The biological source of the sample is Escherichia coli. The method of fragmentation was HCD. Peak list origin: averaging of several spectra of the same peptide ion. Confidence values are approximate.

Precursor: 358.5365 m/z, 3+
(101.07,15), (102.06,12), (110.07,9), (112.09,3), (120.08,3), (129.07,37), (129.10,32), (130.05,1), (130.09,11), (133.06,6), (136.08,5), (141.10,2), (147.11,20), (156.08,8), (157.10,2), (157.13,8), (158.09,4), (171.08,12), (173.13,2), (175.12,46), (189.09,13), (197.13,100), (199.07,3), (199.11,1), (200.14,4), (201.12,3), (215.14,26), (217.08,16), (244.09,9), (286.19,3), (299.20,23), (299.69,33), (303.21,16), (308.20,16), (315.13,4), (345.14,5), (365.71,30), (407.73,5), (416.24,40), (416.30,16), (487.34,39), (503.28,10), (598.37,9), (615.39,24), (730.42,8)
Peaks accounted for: 101.07 (Imm-Q), 102.06 (a1), 112.09 (Imm-R-NH3), 158.09 (y1-NH3), 175.12 (y1), 189.09 (int TD-CO), 199.07 (int TD-H2O), 200.14 (y3-NH3^2), 215.14 (a2), 217.08 (int TD), 244.09 (int DQ), 286.19 (y2-NH3), 299.69 (y5-NH3^2), 303.21 (y2), 308.20 (y5^2), 315.13 (int DQA), 345.14 (int TDQ), 365.71 (y6^2), 407.73 (y7-NH3^2), 416.24 (y7^2), 416.30 (y3), 487.34 (y4), 598.37 (y5-NH3), 615.39 (y5), 730.42 (y6)
Ranking:
1. EITDQAIKR (99%)
Bond coverage: 7 of 8
From protein: Type I restriction enzyme EcoKI endonuclease subunit (hsdR, P08956)
Residues: 228-236